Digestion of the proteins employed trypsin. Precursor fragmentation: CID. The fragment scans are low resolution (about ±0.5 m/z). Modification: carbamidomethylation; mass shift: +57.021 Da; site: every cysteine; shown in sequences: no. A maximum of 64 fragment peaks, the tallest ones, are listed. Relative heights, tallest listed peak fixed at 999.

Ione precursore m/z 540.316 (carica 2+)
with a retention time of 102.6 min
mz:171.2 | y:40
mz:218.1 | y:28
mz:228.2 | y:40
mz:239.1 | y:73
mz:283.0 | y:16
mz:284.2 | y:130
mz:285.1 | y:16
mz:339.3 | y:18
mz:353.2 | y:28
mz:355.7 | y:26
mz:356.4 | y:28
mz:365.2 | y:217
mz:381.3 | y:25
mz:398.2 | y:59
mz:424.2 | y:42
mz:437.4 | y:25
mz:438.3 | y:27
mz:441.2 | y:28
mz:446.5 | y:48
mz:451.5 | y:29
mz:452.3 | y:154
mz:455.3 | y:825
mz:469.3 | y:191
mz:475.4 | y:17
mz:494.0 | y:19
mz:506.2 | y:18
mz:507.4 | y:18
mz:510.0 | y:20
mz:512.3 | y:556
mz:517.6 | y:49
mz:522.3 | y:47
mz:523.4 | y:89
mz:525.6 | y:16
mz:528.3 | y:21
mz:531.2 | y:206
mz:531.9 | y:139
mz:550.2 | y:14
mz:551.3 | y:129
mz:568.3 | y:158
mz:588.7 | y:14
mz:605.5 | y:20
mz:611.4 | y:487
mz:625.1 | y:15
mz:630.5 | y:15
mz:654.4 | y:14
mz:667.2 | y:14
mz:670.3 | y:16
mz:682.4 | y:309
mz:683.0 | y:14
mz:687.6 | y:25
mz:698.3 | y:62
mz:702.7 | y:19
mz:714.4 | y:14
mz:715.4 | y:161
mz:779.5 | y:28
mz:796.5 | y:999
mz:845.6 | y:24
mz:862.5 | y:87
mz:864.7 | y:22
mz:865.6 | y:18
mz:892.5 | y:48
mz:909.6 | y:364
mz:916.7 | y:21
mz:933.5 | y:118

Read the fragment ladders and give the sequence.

From precursor m/z 540.316 and charge 2+, the neutral mass comes to 1078.617 Da.

y ladder (C-terminus first), start = water + proton (19.018):
y2 218.1: +199.1 = possibly A + K/Q (order not shown)
y3 365.2: +147.1 = F
y4 512.3: +147.1 = F
y5 611.4: +99.1 = V
y6 682.4: +71.0 = A
y7 796.5: +114.1 = N
y8 909.6: +113.1 = L/I
The whole peptide (MH+) lies 170.0 above the last y ion, matching possibly A + V, or G + L/I (order not shown)

b series, read from the N-terminus, starting from a proton (1.007):
b2 171.2: +170.2 = possibly A + V, or G + L/I (order not shown)
b3 284.2: +113.0 = L/I
b4 398.2: +114.0 = N
b5 469.3: +71.1 = A
b6 568.3: +99.0 = V
b7 715.4: +147.1 = F
b8 862.5: +147.1 = F
b9 933.5: +71.0 = A
End of the b ladder to MH+ - H2O: 128.1 = K/Q

So far the sequence reads <gap 170.2>LNAVFFA(K/Q), with masses in place of the unread parts. Any L could be I.

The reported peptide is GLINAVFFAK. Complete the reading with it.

GL weighs 170.106, for the gap of 170.2.
Peptide mass: 1078.618 Da (calculated).

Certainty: 99%
Matched peaks:
ion	m/z
y2 +AK	218.1
y3 +F	365.2
y4 +F	512.3
y5 +V	611.4
y6 +A	682.4
y7 +N	796.5
y8 +I	909.6
y8^2+	455.3
b2 +GL	171.2
b3 +I	284.2
b4 +N	398.2
b5 +A	469.3
b6 +V	568.3
b7 +F	715.4
b8 +F	862.5
b9 +A	933.5
y8-NH3	892.5
b4-NH3	381.3
b5-NH3	452.3
b6-NH3	551.3
b7-NH3	698.3
b8-NH3	845.6
parent-H2O^2+	531.2